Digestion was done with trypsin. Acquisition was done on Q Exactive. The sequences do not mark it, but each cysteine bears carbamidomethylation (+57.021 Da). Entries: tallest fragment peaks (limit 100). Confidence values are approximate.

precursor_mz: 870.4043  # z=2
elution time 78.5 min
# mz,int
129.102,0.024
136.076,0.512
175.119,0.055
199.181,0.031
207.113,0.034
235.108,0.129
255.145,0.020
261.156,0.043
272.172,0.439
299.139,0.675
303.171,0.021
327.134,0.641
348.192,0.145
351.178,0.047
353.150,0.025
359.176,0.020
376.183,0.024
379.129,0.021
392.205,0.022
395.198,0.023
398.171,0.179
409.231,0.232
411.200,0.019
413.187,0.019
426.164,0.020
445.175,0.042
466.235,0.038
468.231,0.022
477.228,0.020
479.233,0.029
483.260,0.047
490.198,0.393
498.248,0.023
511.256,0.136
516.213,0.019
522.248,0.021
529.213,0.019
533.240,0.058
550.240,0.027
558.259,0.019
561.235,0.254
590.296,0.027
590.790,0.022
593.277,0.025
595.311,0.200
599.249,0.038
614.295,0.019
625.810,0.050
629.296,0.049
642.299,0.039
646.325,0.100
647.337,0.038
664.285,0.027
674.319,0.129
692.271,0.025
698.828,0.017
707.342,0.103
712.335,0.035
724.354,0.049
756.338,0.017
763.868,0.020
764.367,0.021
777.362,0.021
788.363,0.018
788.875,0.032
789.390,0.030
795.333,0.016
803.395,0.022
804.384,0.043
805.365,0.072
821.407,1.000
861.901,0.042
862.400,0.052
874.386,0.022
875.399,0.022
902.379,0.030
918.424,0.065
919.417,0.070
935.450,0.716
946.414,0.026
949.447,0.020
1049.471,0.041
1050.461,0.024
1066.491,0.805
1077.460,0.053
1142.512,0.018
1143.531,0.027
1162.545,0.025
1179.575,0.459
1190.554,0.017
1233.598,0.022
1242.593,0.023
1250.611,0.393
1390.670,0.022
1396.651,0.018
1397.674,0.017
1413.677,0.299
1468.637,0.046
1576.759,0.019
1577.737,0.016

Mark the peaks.
- y1 +R, 175.12
- y2 +P, 272.17
- y3 +H, 409.23
- y4 +W, 595.31
- y5 +E, 724.35
- y6 +P, 821.41
- y7 +N, 935.45
- y7 2+, 468.23
- y8 +M, 1066.49
- y9 +L, 1179.58
- y9 2+, 590.30
- y10 +A, 1250.61
- y10 2+, 625.81
- y11 +Y, 1413.68
- y11 2+, 707.34
- y12 2+ +Y, 788.88
- b2 +YY, 327.13
- b3 +Y, 490.20
- b4 +A, 561.24
- b5 +L, 674.32
- b6 +M, 805.37
- b11, 1468.64
- y2-NH3, 255.15
- y3-NH3, 392.21
- y6-H2O, 803.40
- y6-NH3, 804.38
- y7-NH3, 918.42
- y8-NH3, 1049.47
- y9-NH3, 1162.55
- y11-NH3, 1396.65
- y11-NH3 2+, 698.83
- b7-NH3, 902.38
- a2, 299.14
- a4, 533.24
- a5, 646.33
- a6, 777.36
- int(YA-CO), 207.11
- int(YA), 235.11
- int(YAL), 348.19
- int(LMN), 359.18
- int(YYA), 398.17
- int(YALM), 479.23
- int(YYAL), 511.26
- int(PEWH), 550.24
- Y immonium, 136.08

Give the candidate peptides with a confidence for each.
YYYALMNPEWHPR
Confidence: 99%

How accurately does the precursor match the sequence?
m/z calculated: 870.4036. Resulting error: +0.8 ppm.

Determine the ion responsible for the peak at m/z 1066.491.
Assignment for m/z 1066.491: y8, i.e. the last 8 residues (MNPEWHPR), charge 1+.